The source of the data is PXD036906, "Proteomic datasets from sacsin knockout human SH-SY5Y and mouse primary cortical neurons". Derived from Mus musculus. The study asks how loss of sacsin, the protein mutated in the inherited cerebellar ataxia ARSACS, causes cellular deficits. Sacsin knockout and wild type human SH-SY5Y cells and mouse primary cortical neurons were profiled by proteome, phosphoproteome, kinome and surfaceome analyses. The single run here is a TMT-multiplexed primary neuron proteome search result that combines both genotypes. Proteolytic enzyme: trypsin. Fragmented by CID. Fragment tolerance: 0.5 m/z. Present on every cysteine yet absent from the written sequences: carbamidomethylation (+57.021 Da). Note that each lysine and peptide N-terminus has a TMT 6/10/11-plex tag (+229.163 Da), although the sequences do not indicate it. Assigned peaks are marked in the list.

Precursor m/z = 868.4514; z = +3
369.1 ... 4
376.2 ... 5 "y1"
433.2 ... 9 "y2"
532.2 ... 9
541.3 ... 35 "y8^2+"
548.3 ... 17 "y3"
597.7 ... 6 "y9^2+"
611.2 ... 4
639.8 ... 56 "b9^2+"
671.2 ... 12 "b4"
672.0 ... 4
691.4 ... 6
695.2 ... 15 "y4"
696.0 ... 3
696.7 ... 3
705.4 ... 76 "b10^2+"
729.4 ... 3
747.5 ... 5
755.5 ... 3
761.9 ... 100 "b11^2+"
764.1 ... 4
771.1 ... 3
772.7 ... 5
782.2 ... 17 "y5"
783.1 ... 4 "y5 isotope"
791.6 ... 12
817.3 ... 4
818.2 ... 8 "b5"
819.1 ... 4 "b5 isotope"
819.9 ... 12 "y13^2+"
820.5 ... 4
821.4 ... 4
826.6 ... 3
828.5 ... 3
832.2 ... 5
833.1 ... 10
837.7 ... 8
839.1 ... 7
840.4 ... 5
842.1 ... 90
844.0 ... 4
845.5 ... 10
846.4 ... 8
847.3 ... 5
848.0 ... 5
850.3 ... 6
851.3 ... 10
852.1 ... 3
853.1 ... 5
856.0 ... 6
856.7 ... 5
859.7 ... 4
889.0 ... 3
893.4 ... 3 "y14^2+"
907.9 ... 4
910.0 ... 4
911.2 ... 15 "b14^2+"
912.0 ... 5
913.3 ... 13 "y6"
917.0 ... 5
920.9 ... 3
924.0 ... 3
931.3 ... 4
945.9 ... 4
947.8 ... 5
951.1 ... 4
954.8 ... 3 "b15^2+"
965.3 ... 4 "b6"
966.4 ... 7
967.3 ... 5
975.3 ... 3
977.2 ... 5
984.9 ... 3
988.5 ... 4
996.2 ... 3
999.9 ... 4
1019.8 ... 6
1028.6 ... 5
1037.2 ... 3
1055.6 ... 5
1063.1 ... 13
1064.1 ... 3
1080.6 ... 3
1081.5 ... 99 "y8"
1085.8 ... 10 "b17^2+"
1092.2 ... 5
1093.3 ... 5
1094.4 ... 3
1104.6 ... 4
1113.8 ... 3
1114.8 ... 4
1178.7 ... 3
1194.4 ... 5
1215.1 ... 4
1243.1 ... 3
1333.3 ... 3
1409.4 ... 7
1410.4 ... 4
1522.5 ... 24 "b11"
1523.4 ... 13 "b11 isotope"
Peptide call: ENVVFFQQGMLPAMSFDGK
Estimated probability: 99%
Alternatives: none
Mods: only the fixed ones | Chemical formula: C113[13C]8H185N25[15N]2O32S2 | Theoretical neutral mass: 2602.3329 Da | Precursor error: -0.2 ppm | Share of listed intensity explained: 55% | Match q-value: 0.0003 | From protein: UDP-N-acetylhexosamine pyrophosphorylase (Uap1, Q91YN5) | Location: 189-207 | Protein's organism: Mus musculus | Observed mass: 2602.332 Da | Order not shown by the fragments: E1-V4, Q7-G9, P12-A13